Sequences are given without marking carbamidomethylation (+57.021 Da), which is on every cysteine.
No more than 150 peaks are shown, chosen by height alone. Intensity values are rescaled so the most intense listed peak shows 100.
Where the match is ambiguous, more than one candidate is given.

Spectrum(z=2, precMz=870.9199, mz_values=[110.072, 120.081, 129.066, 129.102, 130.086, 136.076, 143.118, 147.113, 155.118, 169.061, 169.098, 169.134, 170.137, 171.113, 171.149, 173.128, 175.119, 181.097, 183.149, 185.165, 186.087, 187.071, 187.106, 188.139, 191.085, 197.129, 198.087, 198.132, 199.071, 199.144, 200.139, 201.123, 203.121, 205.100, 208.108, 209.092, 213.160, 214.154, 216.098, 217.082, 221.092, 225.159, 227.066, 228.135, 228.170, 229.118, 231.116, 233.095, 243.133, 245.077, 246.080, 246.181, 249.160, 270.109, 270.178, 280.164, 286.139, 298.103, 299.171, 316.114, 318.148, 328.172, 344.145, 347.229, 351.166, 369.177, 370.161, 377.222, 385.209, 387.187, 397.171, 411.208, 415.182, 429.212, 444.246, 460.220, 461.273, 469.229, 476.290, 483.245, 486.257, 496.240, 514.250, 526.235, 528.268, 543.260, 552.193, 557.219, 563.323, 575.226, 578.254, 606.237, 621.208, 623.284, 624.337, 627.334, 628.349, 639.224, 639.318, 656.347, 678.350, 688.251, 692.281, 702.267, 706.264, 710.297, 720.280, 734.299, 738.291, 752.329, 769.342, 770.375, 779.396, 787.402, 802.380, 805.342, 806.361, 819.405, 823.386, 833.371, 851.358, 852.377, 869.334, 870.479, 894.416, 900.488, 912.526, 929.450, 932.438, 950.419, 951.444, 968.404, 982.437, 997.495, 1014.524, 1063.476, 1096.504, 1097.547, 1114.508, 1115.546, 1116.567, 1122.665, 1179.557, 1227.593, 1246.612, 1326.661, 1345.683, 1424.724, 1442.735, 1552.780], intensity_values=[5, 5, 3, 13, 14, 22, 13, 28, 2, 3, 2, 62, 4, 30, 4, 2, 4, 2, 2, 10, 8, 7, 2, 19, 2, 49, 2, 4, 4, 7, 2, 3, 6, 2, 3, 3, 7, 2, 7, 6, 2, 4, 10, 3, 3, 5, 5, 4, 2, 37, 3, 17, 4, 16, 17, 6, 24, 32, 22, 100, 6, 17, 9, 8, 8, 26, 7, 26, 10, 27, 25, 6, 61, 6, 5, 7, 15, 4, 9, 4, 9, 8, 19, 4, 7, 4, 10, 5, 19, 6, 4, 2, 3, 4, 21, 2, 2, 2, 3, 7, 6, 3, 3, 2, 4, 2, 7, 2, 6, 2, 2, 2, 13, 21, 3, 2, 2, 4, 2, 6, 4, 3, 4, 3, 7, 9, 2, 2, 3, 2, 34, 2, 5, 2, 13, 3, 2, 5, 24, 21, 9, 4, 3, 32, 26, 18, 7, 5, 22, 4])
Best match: EDAVVIYGDTDSVMVK [very high]
PTMs: none; Calculated mass: 1739.8288 Da; Precursor mass error: -2.0 ppm; Cleavages seen: 14 of 15
Marked peaks: 147.11 y1; 246.18 y2; 377.22 y3; 476.29 y4; 563.32 y5; 678.35 y6; 779.40 y7; 894.42 y8; 951.44 y9; 1114.51 y10; 1227.59 y11; 1326.66 y12; 245.08 b2; 316.11 b3; 415.18 b4; 514.25 b5; 627.33 b6; 129.10 y1-H2O; 130.09 y1-NH3; 228.17 y2-H2O; 1096.50 y10-H2O; 227.07 b2-H2O; 298.10 b3-H2O; 397.17 b4-H2O; 496.24 b5-H2O; 217.08 a2; 387.19 a4; 486.26 a5; 143.12 int. AV-CO; 169.10 int. SV-H2O; 171.11 int. AV; 171.15 int. VV-CO; 185.17 int. VI-CO; 187.07 int. DA; 187.11 int. SV; 199.14 int. VV; 203.12 int. VM-CO; 213.16 int. VI; 221.09 int. YG; 231.12 int. VM; 286.14 int. DAV; 318.15 int. SVM; 385.21 int. DAVV; 136.08 imm Y; 246.08 b2 isotope

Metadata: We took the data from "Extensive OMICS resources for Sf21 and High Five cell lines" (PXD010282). Organisms in this study: Spodoptera frugiperda and Trichoplusia ni. Conditions of this sample: strain: Sf21; material: cells; extract: tryptic peptides, high pH reversed-phase prefractionated; method: MaxQuant Andromeda peak list, HCD FTMS. Digestion: trypsin. Processing: isotope clusters collapsed and converted to charge 1; other peaks left as measured.